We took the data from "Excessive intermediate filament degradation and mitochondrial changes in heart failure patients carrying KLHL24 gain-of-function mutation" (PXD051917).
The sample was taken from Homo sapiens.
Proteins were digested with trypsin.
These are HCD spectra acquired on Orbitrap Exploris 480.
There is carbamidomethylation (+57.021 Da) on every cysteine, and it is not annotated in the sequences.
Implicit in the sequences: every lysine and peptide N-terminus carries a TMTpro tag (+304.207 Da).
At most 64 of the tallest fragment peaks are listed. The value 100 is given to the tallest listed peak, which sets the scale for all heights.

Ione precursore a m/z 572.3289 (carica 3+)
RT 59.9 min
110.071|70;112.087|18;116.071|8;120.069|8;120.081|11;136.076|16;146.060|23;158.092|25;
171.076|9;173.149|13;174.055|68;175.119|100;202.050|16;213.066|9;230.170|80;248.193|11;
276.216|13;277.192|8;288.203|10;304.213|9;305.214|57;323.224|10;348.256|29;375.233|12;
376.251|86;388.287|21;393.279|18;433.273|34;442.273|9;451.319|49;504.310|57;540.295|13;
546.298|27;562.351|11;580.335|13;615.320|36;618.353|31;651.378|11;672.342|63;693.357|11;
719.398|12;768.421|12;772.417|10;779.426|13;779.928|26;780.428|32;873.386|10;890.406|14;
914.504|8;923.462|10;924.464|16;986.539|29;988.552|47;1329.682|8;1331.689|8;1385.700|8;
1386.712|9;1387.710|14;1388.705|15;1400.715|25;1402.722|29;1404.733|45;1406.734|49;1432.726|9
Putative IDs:
#1 QFAAQEEKR: 90%
Elemental formula: C63[13C]14H125N17[15N]4O22
Mass error: -0.6 ppm
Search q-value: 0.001
From protein: STE20-like serine/threonine-protein kinase (SLK, Q9H2G2)
Protein positions: 1107-1115
Measured neutral mass: 1713.965 Da
Peak annotations: 175.119 -> y1 | 304.213 -> y2++ | 433.273 -> b1 | 580.335 -> b2 | 651.378 -> b3 | 158.092 -> y1-NH3 | 112.087 -> R-NH3 immonium | 120.081 -> F immonium | 305.214 -> tag ion